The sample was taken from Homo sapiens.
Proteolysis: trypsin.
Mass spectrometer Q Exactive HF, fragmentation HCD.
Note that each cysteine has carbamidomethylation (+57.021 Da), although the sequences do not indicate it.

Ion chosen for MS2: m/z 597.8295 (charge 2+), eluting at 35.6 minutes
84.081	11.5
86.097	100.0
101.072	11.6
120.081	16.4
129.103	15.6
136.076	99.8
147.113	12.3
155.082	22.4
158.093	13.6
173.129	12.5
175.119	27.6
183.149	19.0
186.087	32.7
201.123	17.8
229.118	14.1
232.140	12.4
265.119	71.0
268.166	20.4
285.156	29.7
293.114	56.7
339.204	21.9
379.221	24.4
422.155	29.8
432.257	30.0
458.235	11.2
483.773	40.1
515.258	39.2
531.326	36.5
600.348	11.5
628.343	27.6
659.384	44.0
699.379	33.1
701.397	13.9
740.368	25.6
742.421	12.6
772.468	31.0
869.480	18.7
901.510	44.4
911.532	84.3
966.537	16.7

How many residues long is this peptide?
The peptide has 12 residues.

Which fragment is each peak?
immonium L/I 86.097
y10++ 483.773
y5 515.258
y7 699.379
y6 628.343
y1 175.119
int(PGLA) 339.204
int(PGL) 268.166
y9 869.480
a2 201.123
y10 966.537
b2 229.118
y1-NH3 158.093
y4 458.235

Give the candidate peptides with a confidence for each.
LDPGLALGPGER (prob. 99%)
Probably mixed in: YEELQVTVGR [z=2] - y2 232.140, b2 293.114, b3 422.155, y4 432.257, y5 531.326, y6 659.384, y7 772.468, y8 901.510